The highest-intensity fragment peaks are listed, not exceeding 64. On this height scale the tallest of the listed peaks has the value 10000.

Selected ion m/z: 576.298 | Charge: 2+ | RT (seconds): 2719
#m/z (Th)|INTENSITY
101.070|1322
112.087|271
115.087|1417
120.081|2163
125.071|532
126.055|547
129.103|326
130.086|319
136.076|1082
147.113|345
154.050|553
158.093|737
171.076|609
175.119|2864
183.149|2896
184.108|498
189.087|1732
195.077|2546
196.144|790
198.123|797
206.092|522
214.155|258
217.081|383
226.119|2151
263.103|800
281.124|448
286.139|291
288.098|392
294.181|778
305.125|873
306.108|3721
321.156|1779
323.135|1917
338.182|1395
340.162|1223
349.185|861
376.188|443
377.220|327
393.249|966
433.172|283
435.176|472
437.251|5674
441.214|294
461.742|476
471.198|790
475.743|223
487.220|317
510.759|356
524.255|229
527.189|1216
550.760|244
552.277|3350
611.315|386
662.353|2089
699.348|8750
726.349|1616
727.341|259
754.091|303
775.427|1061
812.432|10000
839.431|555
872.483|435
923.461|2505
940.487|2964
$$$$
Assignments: 101.070 immonium Q | 112.087 immonium R-NH3 | 120.081 immonium F | 136.076 immonium Y | 158.093 y1-NH3+ | 175.119 y1+ | 184.108 a2+ | 195.077 b2-NH3+ | 198.123 PQ-CO internal | 226.119 PQ internal | 263.103 FD internal | 321.156 y2-NH3+ | 323.135 b3-NH3+ | 338.182 y2+ | 340.162 b3+ | 376.188 IFD internal | 437.251 y3+ | 461.742 y7-H2O++ | 510.759 y8-NH3++ | 552.277 y4+ | 699.348 y5+ | 812.432 y6+ | 923.461 y7-NH3+ | 940.487 y7+
Sequence: NPQIFDVYR
Reliability: 99%
Calculated mass: 1150.5771 Da | Matched intensity: 65% | Bonds covered: 7 of 8

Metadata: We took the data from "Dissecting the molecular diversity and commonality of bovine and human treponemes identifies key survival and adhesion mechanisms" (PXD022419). Cell pellets lysed in SDS/DTT with heating and sonication, FASP digestion with trypsin, desalted; nanoLC on a 50 cm C18 column with a 90 min gradient; Q Exactive data-dependent top-10 HCD. Experimental condition: organism: Treponema pedis; material: cell pellet. Digestion enzyme: trypsin. The spectra were recorded on Q Exactive.